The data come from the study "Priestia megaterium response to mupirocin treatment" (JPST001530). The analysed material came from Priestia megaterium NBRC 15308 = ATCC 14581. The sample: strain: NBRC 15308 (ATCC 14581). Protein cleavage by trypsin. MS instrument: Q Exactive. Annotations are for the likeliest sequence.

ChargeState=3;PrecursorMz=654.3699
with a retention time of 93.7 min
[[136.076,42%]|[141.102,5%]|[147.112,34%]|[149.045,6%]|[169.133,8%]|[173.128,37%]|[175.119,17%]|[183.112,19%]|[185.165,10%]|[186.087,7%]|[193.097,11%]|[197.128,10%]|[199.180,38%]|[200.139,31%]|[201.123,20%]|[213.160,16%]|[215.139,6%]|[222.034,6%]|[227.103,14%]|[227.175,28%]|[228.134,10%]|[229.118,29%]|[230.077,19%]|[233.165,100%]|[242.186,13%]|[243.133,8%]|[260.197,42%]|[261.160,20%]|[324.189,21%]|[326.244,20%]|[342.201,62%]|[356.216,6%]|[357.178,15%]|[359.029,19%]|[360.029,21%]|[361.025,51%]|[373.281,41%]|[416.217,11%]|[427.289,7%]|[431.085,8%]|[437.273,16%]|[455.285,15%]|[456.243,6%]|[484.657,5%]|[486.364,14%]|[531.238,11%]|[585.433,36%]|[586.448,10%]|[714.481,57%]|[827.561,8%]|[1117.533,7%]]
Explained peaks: [(147.112, "y(1)"), (260.197, "y(2)"), (373.281, "y(3)"), (486.364, "y(4)"), (585.433, "y(5)"), (714.481, "y(6)"), (827.561, "y(7)"), (261.160, "b(2)"), (242.186, "y(2)-18"), (233.165, "a(2)"), (324.189, "IEV-18 internal"), (326.244, "VLL internal"), (342.201, "IEV internal"), (357.178, "NIE internal"), (416.217, "GTKE internal"), (455.285, "IEVL internal"), (456.243, "NIEV internal")]
Ranking:
1. LFGTKEDTGANIEVLLLK	90%
Chemical formula: C89H149N21O28
Calculated mass: 1960.0881 Da
Explained intensity: 48%
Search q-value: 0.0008
Species: Priestia megaterium
Precursor neutral mass: 1960.088 Da
Order not fixed by the main ion series: L1-F2, G3-N11